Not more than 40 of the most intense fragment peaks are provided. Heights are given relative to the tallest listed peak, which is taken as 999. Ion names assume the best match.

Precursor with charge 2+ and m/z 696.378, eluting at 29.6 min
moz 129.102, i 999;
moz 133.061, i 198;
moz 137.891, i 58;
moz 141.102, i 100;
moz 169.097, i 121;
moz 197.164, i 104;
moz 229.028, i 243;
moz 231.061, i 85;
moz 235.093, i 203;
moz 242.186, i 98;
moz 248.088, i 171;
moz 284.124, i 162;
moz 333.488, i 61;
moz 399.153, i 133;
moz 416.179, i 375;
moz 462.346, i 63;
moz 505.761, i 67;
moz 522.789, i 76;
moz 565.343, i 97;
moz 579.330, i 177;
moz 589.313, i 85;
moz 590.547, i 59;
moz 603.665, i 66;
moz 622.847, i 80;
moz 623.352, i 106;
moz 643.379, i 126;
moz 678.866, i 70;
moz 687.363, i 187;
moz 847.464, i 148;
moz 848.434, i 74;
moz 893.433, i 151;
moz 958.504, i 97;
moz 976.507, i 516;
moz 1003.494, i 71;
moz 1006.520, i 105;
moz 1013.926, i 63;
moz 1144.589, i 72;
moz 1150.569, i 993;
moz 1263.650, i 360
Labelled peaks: 235.09 (y2 +SE) | 893.43 (y8) | 1006.52 (y9 +I) | 1150.57 (y11 +GS) | 1263.65 (y12 +I) | 242.19 (b2 +KI) | 522.79 (b10^2) | 579.33 (b11^2 +L) | 622.85 (b12^2 +S) | 687.36 (precursor-H2O^2) | 623.35 (b12^2 M+1)
Sequence: KIGSISRQSSLSE, confident
Elemental formula: C57H102N18O22
Calculated monoisotopic mass: 1390.7416 Da
Share of listed intensity explained: 36%
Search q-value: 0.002
Organism: Homo sapiens
Order taken from the database: G3-S4, S6-S10

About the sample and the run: organism=Homo sapiens. Sample details: material: frontal cortex; clinical group: Alzheimer's disease. The enzyme used for digestion was Lys-N. Peptides were fragmented with HCD and the spectra were recorded on Orbitrap Eclipse.